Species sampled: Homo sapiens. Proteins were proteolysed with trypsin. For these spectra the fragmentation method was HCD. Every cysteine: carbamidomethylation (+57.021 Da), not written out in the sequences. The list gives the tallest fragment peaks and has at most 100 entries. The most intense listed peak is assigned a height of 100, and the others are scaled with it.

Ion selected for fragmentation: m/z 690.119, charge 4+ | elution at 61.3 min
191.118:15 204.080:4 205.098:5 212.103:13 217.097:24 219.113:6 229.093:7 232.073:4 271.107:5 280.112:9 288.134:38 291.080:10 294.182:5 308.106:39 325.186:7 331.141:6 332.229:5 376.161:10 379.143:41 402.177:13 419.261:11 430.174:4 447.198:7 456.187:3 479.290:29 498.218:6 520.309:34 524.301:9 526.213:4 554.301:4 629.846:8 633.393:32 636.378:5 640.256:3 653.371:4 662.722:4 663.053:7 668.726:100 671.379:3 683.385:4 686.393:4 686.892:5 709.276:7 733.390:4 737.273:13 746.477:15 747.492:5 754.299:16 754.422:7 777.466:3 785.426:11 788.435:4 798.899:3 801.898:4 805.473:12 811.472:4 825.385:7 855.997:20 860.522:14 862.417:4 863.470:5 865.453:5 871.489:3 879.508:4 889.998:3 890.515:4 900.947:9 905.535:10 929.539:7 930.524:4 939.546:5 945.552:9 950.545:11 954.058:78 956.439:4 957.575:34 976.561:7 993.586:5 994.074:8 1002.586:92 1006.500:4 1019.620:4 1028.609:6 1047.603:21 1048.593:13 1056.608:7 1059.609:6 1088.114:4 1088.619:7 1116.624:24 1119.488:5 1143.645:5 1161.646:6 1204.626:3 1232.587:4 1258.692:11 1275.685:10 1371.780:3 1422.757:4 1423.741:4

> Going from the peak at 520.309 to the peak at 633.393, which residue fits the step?
Gap: 113.084 | Match: leucine or isoleucine (L/I) | Residue mass: 113.084

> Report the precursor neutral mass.
2756.447 Da; that is (m/z − 1.00728) times 4.

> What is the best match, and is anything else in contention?
FCAFGGNPPVTGPRSALAPNLLTSGKK (firm)

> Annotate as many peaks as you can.
191.118 is internal-AF-CO; 204.080 is internal-CA-CO; 205.098 is internal-FG; 212.103 is internal-NP; 219.113 is internal-AF; 229.093 is internal-GGN; 232.073 is internal-CA; 280.112 is a2; 294.182 is internal-PPV; 308.106 is b2; 325.186 is internal-PNL; 332.229 is y3; 376.161 is internal-FGGN; 379.143 is b3; 419.261 is y4; 479.290 is y9²⁺; 498.218 is a4; 520.309 is y5; 526.213 is b4; 633.393 is y6; 636.378 is y19³⁺; 640.256 is b6; 668.726 is y20³⁺; 737.273 is b7-NH3; 746.477 is y7; 754.299 is b7; 805.473 is y16²⁺; 855.997 is y17²⁺; 860.522 is y8; 900.947 is b18²⁺; 905.535 is y18²⁺; 945.552 is y19-NH3²⁺; 954.058 is y19²⁺; 957.575 is y9; 993.586 is y20-H2O²⁺; 994.074 is y20-NH3²⁺; 1002.586 is y20²⁺; 1006.500 is b20²⁺; 1028.609 is y10; 1059.609 is y21²⁺; 1088.114 is y22²⁺; 1088.619 is y22²⁺ iso1; 1116.624 is y23²⁺

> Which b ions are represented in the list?
b2, b3, b4, b6, b7, b18 and b20.

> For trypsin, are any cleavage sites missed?
Cleavage did not occur after R14 and K26; the total is 2.

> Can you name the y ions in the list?
y3, y4, y5, y6, y7, y8, y9, y10, y16, y17, y18, y19, y20, y21, y22 and y23.

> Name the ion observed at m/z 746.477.
Ion y7 is the peak at m/z 746.477: the last 7 residues (LLTSGKK), charge 1+.